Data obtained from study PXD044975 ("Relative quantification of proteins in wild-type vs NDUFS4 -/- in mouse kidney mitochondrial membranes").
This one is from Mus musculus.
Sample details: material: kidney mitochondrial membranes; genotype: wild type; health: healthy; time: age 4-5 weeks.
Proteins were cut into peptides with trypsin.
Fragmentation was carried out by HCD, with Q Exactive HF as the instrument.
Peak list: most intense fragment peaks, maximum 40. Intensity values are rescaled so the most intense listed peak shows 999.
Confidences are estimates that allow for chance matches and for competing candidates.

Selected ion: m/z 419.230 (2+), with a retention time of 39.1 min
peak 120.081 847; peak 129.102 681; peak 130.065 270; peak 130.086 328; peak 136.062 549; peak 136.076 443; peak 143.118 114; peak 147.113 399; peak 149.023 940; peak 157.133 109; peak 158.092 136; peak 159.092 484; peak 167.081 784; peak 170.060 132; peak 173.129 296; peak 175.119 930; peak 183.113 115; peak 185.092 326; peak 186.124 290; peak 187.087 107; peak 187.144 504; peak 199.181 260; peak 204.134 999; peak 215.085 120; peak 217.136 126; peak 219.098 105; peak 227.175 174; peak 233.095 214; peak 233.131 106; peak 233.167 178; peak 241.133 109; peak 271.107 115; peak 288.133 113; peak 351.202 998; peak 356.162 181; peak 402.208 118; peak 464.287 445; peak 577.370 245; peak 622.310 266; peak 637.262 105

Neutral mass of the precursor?
It comes to 836.445 Da, via (m/z − 1.00728) × 2.

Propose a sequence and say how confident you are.
EMLLFGK
Estimated confidence: confident, 99%

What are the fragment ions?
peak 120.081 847 [imm(F)]; peak 129.102 681 [y1-H2O]; peak 130.065 270 [?]; peak 130.086 328 [y1-NH3]; peak 136.062 549 [?]; peak 136.076 443 [?]; peak 143.118 114 [?]; peak 147.113 399 [y1]; peak 149.023 940 [?]; peak 157.133 109 [?]; peak 158.092 136 [?]; peak 159.092 484 [?]; peak 167.081 784 [?]; peak 170.060 132 [?]; peak 173.129 296 [?]; peak 175.119 930 [?]; peak 183.113 115 [?]; peak 185.092 326 [?]; peak 186.124 290 [y2-H2O]; peak 187.087 107 [?]; peak 187.144 504 [?]; peak 199.181 260 [?]; peak 204.134 999 [y2]; peak 215.085 120 [?]; peak 217.136 126 [?]; peak 219.098 105 [?]; peak 227.175 174 [?]; peak 233.095 214 [a2]; peak 233.131 106 [?]; peak 233.167 178 [?]; peak 241.133 109 [?]; peak 271.107 115 [?]; peak 288.133 113 [?]; peak 351.202 998 [y3]; peak 356.162 181 [b3-H2O]; peak 402.208 118 [?]; peak 464.287 445 [y4]; peak 577.370 245 [y5]; peak 622.310 266 [?]; peak 637.262 105 [?]